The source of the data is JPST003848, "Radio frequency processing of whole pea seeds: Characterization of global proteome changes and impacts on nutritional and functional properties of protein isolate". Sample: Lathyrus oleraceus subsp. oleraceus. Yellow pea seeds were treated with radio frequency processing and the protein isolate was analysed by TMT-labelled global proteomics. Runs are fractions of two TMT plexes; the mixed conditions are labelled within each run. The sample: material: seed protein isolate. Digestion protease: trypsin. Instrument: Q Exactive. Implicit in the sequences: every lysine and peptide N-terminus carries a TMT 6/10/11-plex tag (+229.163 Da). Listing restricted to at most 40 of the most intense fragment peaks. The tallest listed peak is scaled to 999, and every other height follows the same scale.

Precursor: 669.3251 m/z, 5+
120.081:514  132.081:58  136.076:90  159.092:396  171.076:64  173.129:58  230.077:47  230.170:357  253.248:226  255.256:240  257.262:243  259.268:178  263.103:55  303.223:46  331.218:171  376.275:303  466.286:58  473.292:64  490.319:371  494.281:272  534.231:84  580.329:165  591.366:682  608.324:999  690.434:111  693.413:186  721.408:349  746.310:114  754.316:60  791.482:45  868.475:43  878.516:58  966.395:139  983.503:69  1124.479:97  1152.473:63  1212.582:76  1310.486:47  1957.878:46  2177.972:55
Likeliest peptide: TYNIFDNDPDFRDDYGWTSTVTNK, secure
Modified residues: only the fixed ones
Calculated monoisotopic mass: 3341.5882 Da
Backbone bonds with an ion: 15 of 23
Source protein: Cupin type-1 domain-containing protein (KIW84_024656, A0A9D5BCZ9)
Residues: 244-267
Order not shown by the fragments: N7-D8, P9-D14, Y15-G16, W17-T18
Ions assigned: 120.081 (imm F) | 136.076 (imm Y) | 159.092 (imm W) | 230.077 (int. DN) | 230.170 (whole tag) | 263.103 (int. FD) | 303.223 (a1) | 331.218 (b1) | 376.275 (y1) | 466.286 (a2) | 473.292 (y2-17) | 490.319 (y2) | 494.281 (b2) | 534.231 (int. DFRD) | 580.329 (a3) | 591.366 (y3) | 608.324 (b3) | 690.434 (y4) | 693.413 (a4) | 721.408 (b4) | 746.310 (int. PDFRDD) | 791.482 (y5) | 868.475 (b5) | 878.516 (y6) | 983.503 (b6) | 1212.582 (b8) | 1957.878 (b14) | 2177.972 (b16)